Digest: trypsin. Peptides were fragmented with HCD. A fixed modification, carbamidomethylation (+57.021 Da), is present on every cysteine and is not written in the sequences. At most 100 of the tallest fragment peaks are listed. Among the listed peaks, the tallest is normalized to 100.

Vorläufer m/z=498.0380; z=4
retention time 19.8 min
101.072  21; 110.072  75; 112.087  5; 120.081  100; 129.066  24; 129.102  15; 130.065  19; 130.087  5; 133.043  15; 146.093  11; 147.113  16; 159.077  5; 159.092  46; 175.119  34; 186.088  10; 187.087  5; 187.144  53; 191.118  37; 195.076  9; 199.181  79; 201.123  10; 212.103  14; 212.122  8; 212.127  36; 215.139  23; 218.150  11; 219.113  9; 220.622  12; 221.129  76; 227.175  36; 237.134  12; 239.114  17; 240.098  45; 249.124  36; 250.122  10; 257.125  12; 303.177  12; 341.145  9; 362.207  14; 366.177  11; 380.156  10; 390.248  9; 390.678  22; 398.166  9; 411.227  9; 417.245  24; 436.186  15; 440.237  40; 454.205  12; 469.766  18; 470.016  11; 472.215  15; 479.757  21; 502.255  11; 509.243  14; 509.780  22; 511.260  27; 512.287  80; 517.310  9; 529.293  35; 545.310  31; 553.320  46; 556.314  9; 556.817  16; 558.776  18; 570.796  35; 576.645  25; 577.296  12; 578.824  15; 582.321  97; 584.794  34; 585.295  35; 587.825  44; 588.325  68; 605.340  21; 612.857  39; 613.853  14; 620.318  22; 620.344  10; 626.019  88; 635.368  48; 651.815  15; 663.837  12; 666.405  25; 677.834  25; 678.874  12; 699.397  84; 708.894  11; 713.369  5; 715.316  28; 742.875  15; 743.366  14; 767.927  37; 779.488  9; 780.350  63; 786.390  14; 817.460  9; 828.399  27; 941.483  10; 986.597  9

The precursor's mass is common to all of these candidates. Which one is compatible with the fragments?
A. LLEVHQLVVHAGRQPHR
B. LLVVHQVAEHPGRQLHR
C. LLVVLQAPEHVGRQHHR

The peptide is LLEVHQLVVHAGRQPHR (A).

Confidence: 0.99
Peak identities:
* 101.072 = imm(Q)
* 110.072 = imm(H)
* 112.087 = imm(R-NH3)
* 175.119 = y(1)
* 199.181 = a(2)
* 227.175 = b(2)
* 366.177 = internal EVH
* 411.227 = y(7)²⁺
* 417.245 = b(7)²⁺
* 469.766 = y(16)⁴⁺
* 470.016 = y(16)⁴⁺ 13C
* 479.757 = y(8)²⁺
* 512.287 = y(13)³⁺
* 529.293 = y(9)²⁺
* 545.310 = y(14)³⁺
* 578.824 = y(10)²⁺
* 588.325 = y(15)³⁺
* 626.019 = y(16)³⁺
* 635.368 = y(11)²⁺
* 699.397 = y(12)²⁺
* 767.927 = y(13)²⁺
* 817.460 = y(14)²⁺
* 941.483 = y(8)-NH3